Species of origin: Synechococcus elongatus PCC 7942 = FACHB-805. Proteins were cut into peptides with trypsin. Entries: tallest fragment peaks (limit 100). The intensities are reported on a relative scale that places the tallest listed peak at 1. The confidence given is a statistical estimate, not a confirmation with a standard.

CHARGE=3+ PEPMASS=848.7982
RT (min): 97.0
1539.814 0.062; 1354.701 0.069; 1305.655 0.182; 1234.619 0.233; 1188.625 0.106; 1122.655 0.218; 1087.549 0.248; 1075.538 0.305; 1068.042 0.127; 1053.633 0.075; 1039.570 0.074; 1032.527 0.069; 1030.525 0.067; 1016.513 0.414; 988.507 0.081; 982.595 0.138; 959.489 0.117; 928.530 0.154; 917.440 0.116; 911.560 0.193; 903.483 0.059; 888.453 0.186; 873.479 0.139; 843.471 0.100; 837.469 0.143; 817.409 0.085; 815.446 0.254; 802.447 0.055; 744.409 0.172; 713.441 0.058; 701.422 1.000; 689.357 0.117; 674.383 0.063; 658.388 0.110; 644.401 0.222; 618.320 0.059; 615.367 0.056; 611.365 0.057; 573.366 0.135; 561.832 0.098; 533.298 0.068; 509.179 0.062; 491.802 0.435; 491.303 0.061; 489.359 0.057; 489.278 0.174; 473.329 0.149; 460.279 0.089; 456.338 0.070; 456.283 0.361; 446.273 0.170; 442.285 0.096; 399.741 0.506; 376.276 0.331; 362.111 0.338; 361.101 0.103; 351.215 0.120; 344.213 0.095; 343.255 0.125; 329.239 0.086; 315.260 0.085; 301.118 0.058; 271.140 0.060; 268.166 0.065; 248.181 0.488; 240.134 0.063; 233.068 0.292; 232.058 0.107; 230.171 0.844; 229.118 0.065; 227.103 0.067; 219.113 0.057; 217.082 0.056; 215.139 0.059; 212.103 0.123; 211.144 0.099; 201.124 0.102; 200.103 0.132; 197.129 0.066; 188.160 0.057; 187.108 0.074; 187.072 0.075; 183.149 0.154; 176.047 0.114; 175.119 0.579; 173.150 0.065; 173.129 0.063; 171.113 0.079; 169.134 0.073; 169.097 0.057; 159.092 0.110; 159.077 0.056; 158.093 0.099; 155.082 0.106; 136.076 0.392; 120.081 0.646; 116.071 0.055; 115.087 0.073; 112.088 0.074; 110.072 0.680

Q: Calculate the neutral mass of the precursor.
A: The calculation (m/z − 1.00728) × 3 returns 2543.373 Da.

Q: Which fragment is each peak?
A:
- 175.119: y1+
- 489.278: y4+
- 618.320: y5+
- 689.357: y6+
- 817.409: y7+
- 888.453: y8+
- 959.489: y9+
- 1016.513: y10+
- 1087.549: y11+
- 1234.619: y12+
- 1305.655: y13+
- 329.239: b1+
- 460.279: b2+
- 573.366: b3+
- 644.401: b4+
- 701.422: b5+
- 911.560: b7+
- 982.595: b8+
- 1053.633: b9+
- 158.093: y1-NH3+
- 1122.655: b10-H2O+
- 200.103: internal AGA
- 268.166: internal GPL
- 271.140: internal AAQ
- 112.088: immonium R-NH3
- 120.081: immonium F
- 230.171: whole tag

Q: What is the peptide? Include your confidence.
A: [+229.1629]-VMLAGPLAASVAFAGAAQAESLNR
Estimated confidence: high
Alternative assignments: none found